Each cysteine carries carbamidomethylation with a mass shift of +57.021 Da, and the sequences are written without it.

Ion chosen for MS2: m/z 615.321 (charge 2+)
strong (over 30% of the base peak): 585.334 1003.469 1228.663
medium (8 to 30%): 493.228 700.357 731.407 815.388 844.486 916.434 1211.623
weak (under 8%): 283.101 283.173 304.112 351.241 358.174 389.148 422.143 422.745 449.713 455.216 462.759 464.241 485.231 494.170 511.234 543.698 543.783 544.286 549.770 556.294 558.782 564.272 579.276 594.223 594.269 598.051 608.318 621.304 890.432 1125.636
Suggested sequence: LLSTDDPLEAR, almost certain, 99%
Modified residues: none
Elemental formula: C52H88N14O20
Calculated monoisotopic mass: 1228.6299 Da
Bond coverage: 6 of 10
Protein's organism: Caulobacter vibrioides
Order not shown by the fragments: P7-R11
Fragment ions:
| m/z | ion |
|---|---|
| 304.11 | int(STD) |
| 358.17 | y3-NH3 |
| 449.71 | y8-H2O²⁺ |
| 455.22 | int(DPLE) |
| 493.23 | y9-H2O²⁺ |
| 549.77 | y10-H2O²⁺ |
| 558.78 | y10²⁺ |
| 585.33 | y5 |
| 700.36 | y6 |
| 815.39 | y7 |
| 916.43 | y8 |
| 1003.47 | y9 |

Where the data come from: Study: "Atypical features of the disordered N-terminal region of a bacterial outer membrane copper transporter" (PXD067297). In terms of species, the sample is from Caulobacter vibrioides NA1000. Periplasmic/OM extraction with Zwittergent, FASP digestion with trypsin or trypsin/Glu-C, nanoElute C18 column, timsTOF Pro PASEF, Mascot search. Sample conditions: strain: NA1000; medium: PYE. Digested with trypsin. Tandem mass spectra were obtained on timsTOF Pro.